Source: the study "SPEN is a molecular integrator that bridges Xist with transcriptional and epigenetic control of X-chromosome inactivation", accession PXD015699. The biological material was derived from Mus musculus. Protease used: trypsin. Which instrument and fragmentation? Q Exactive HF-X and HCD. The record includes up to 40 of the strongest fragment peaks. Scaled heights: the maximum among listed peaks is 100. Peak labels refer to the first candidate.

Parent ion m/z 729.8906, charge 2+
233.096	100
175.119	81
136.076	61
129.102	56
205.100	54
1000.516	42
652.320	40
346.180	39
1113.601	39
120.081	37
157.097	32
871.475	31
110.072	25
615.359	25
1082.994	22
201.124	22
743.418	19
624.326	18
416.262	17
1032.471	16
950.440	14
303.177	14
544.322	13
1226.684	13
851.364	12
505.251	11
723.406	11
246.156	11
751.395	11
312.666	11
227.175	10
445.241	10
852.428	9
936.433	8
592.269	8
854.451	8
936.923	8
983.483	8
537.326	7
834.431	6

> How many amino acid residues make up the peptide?
12 residues long.

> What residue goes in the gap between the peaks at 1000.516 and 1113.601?
Gap: 113.085 | Match: leucine or isoleucine (L/I) | Residue mass: 113.084

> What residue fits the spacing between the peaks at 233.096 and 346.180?
The difference is 113.084, which corresponds to leucine or isoleucine (L/I), residue mass 113.084.

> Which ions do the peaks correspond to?
233.096 b(2)+
175.119 y(1)+
205.100 a(2)+
1000.516 y(8)+
346.180 b(3)+
1113.601 y(9)+
871.475 y(7)+
615.359 y(5)+
743.418 y(6)+
416.262 y(3)+
303.177 y(2)+
544.322 y(4)+
1226.684 y(10)+
227.175 int IL
854.451 y(7)-NH3+
983.483 y(8)-NH3+

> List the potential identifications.
1. TMILEQQAQLQR | firm

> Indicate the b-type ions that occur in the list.
b2 and b3.

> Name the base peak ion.
The signal at m/z 233.096 is annotated b(2)+: the first 2 residues (TM), charge 1+.

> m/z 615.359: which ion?
The signal at m/z 615.359 corresponds to y(5)+, namely the last 5 residues (AQLQR), charge 1+.

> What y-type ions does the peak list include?
y1, y2, y3, y4, y5, y6, y7, y8, y9 and y10.